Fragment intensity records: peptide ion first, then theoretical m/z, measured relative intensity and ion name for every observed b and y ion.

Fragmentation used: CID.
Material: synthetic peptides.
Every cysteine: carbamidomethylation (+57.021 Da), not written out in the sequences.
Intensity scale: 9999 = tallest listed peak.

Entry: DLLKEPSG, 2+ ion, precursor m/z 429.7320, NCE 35
163.071 [34] (y2)
229.118 [4548] (b2)
260.124 [252] (y3)
300.174 [10] (b5^2)
315.676 [259] (y6^2)
342.202 [1732] (b3)
348.700 [28] (b6^2)
372.219 [118] (y7^2)
389.167 [297] (y4)
392.216 [1196] (b7^2)
470.297 [119] (b4)
517.262 [3911] (y5)
599.340 [276] (b5)
630.346 [9999] (y6)
696.393 [66] (b6)
783.425 [103] (b7)

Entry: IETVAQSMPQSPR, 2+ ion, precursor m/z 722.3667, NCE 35
243.134 [189] (b2)
272.172 [699] (y2)
344.182 [267] (b3)
358.181 [16] (y6^2)
359.204 [726] (y3)
443.250 [235] (b4)
465.727 [28] (y8^2)
487.262 [204] (y4)
501.245 [226] (y9^2)
514.287 [452] (b5)
550.779 [110] (y10^2)
584.315 [9999] (y5)
601.303 [1323] (y11^2)
642.346 [909] (b6)
715.356 [1816] (y6)
729.378 [188] (b7)
802.388 [2788] (y7)
860.418 [2907] (b8)
930.446 [1952] (y8)
957.471 [47] (b9)
1001.483 [1857] (y9)
1085.530 [608] (b10)
1100.552 [274] (y10)
1172.562 [942] (b11)
1201.599 [290] (y11)
1269.614 [46] (b12)
1330.642 [6] (y12)

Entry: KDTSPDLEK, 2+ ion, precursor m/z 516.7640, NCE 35
147.113 [152] (y1)
244.129 [781] (b2)
265.134 [42] (b5^2)
276.155 [413] (y2)
301.163 [149] (y5^2)
322.648 [29] (b6^2)
345.177 [316] (b3)
379.190 [74] (b7^2)
389.239 [3620] (y3)
395.203 [110] (y7^2)
432.209 [608] (b4)
443.711 [313] (b8^2)
504.266 [315] (y4)
529.262 [45] (b5)
601.319 [1750] (y5)
644.289 [3857] (b6)
688.351 [1648] (y6)
757.373 [618] (b7)
789.399 [4555] (y7)
886.415 [2627] (b8)
904.426 [9999] (y8)